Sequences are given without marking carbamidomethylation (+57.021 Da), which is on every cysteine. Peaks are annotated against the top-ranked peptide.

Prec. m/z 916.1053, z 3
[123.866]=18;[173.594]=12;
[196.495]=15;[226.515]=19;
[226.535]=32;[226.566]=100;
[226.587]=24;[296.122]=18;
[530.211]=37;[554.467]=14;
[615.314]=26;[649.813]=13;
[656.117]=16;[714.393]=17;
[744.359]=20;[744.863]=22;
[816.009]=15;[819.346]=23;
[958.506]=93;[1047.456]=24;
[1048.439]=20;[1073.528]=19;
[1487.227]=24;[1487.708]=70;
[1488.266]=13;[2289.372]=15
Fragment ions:
615.314	y5
714.393	y6 +V
958.506	y8 +PF
1073.528	y9 +D
1487.708	y13
744.359	y13++
819.346	b8
1047.456	b10 +VE
530.211	int. PSETD
744.863	y13++ M+1
Assignment: STLESGDEVEVIPSETDPFVGYTFK
P(correct): 0.90
Next best: none close
Mods: none
Theoretical neutral mass: 2745.2909 Da
Error: +1.2 ppm
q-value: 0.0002
Residues whose order the peaks leave open: S1-E8, V9-E10, V11-I12, P13-T16, P18-F19, G21-K25

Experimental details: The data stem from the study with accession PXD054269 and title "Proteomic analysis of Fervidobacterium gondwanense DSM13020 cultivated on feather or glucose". Species of origin: Fervidobacterium gondwanense DSM 13020. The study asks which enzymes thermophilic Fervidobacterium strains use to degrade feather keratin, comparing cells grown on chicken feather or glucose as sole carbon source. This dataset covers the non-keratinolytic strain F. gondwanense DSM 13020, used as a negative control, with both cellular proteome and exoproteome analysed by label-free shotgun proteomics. The enzyme used for digestion was trypsin. What were the spectra measured on? Orbitrap Exploris 480.